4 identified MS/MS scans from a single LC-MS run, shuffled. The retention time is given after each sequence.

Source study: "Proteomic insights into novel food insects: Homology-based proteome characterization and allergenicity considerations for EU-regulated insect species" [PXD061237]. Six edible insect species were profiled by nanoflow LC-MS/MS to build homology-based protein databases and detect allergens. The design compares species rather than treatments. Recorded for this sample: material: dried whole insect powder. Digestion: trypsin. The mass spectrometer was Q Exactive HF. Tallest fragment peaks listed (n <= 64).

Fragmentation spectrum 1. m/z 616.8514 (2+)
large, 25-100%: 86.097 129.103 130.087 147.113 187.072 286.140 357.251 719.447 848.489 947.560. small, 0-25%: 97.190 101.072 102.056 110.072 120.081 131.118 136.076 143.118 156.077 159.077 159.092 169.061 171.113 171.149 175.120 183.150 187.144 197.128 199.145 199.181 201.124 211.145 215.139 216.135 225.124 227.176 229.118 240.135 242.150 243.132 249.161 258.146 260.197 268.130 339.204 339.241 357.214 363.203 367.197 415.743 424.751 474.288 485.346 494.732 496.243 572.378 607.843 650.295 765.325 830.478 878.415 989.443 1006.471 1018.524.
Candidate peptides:
- EGVVEFSKPIK (prob. 0.99)
Peak labels:
147.113,y1 +K
260.197,y2 +I
357.251,y3 +P
485.346,y4 +K
572.378,y5 +S
719.447,y6 +F
848.489,y7 +E
424.751,y7++
947.560,y8 +V
474.288,y8++
187.072,b2 +EG
286.140,b3 +V
129.103,y1-H2O
130.087,y1-NH3
339.241,y3-H2O
830.478,y7-H2O
415.743,y7-H2O++
169.061,b2-H2O
268.130,b3-H2O
367.197,b4-H2O
496.243,b5-H2O
102.056,a1
159.077,a2
258.146,a3
607.843,precursor-H2O++
171.149,int. VV-CO
183.150,int. PI-CO
199.145,int. VV
201.124,int. VE-CO
211.145,int. PI
216.135,int. SK
229.118,int. VE
363.203,int. FSK
86.097,L/I immonium
120.081,F immonium
RT (min): 24.5

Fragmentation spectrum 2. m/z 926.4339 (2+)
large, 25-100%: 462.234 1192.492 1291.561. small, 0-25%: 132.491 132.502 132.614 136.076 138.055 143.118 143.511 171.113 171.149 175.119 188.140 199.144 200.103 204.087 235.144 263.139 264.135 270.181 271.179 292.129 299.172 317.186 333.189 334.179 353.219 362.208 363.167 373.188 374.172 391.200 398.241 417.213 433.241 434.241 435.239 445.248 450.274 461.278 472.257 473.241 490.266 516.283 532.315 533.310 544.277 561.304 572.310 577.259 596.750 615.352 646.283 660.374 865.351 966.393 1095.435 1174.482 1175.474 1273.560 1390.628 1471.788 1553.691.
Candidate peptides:
- VAQYVVPETC[Carbamidomethyl]QDESAR (prob. 0.99)
Peak labels:
175.119,y1 +R
333.189,y3 +SA
577.259,y5 +DE
865.351,y7 +C[Carbamidomethyl]Q
966.393,y8 +T
1095.435,y9 +E
1192.492,y10 +P
596.750,y10++
1291.561,y11 +V
646.283,y11++
1553.691,y13 +YV
171.113,b2 +VA
299.172,b3 +Q
462.234,b4 +Y
561.304,b5 +V
660.374,b6 +V
1390.628,b12
1174.482,y10-H2O
1175.474,y10-NH3
1273.560,y11-H2O
544.277,b5-NH3
143.118,a2
271.179,a3
434.241,a4
533.310,a5
171.149,int. VV-CO
199.144,int. VV
200.103,int. AQ
235.144,int. YV-CO
263.139,int. YV
264.135,int. QY-CO
292.129,int. QY
362.208,int. YVV
363.167,int. AQY
391.200,int. QYV
490.266,int. QYVV
136.076,Y immonium
RT (min): 25.1

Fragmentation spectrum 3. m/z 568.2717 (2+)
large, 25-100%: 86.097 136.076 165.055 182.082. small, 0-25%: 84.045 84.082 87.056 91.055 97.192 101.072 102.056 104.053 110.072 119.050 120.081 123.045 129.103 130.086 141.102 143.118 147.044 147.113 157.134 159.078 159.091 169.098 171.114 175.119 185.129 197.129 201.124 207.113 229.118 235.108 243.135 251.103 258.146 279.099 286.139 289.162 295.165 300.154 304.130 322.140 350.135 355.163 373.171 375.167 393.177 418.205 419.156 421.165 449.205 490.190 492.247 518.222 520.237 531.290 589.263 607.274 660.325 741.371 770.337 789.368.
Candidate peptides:
- AYSAVDYALY (prob. 0.99)
Peak labels:
182.082,y1 +Y
295.165,y2 +L
235.108,b2 +AY
322.140,b3 +S
393.177,b4 +A
492.247,b5 +V
607.274,b6 +D
770.337,b7 +Y
304.130,b3-H2O
375.167,b4-H2O
589.263,b6-H2O
207.113,a2
143.118,int. AV-CO
157.134,int. AL-CO
159.078,int. SA
171.114,int. AV
185.129,int. AL
251.103,int. YS
258.146,int. SAV
279.099,int. DY
286.139,int. AVD
350.135,int. DYA
373.171,int. SAVD
449.205,int. AVDY
86.097,L/I immonium
136.076,Y immonium
RT (min): 41.6

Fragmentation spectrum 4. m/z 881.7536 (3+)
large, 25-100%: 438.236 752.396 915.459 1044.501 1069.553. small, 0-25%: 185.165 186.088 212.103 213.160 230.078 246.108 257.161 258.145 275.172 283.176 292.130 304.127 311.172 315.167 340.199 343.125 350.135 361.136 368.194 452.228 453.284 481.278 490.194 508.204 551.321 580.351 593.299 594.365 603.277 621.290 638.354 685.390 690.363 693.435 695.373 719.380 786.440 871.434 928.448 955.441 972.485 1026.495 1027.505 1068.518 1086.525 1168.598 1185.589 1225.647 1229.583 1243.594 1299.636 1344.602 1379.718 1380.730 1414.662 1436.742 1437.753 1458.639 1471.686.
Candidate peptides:
- SASDFILHTNVNDGQEYGGSIYQK (prob. 0.99)
Peak labels:
275.172,y2 +QK
438.236,y3 +Y
551.321,y4 +I
638.354,y5 +S
695.373,y6 +G
752.396,y7 +G
915.459,y8 +Y
1044.501,y9 +E
1229.583,y11 +GQ
1344.602,y12 +D
955.441,y17++
1068.518,y19++ +IL
246.108,b3 +SAS
361.136,b4 +D
508.204,b5 +F
621.290,b6 +I
871.434,b8 +LH
972.485,b9 +T
1086.525,b10 +N
1185.589,b11 +V
593.299,b11++
1299.636,b12 +N
1414.662,b13 +D
1471.686,b14 +G
257.161,y2-H2O
258.145,y2-NH3
1026.495,y9-H2O
343.125,b4-H2O
490.194,b5-H2O
603.277,b6-H2O
186.088,int. GQ
230.078,int. ND
292.130,int. YQ
315.167,int. TNV
350.135,int. SDF
452.228,int. HTNV
1027.505,y9-H2O iso1
RT (min): 36.6